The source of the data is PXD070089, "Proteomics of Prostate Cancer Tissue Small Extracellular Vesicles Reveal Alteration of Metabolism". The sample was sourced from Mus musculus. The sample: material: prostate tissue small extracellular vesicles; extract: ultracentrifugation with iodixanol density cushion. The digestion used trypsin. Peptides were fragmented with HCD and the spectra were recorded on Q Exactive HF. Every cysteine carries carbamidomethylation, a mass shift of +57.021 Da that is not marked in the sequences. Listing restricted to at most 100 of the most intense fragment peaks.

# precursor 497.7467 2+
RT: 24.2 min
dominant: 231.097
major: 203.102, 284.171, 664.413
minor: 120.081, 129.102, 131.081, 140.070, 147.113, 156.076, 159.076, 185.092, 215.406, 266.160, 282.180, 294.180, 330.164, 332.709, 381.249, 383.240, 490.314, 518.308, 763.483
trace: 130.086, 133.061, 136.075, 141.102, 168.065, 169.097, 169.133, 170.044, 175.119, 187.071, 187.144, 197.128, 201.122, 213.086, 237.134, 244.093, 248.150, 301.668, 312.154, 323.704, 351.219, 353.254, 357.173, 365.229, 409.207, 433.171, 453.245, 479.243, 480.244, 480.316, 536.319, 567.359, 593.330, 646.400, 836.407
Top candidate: SADQIADFK
Certainty: 0.90
Alternatives: -
Modified residues: none
Molecular formula: C43H67N11O16
Calculated monoisotopic mass: 993.4767 Da
Intensity explained: 13%
Cleavages seen: 6 of 8
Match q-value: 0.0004
Order not fixed by the main ion series: S1-A2, D3-Q4
Fragment assignments:
m/z 120.081: immonium F
m/z 129.102: y(1)-18
m/z 130.086: y(1)-17
m/z 131.081: a(2)
m/z 147.113: y(1)
m/z 159.076: b(2)
m/z 294.180: y(2)
m/z 409.207: y(3)
m/z 480.244: y(4)
m/z 593.330: y(5)
m/z 836.407: y(7)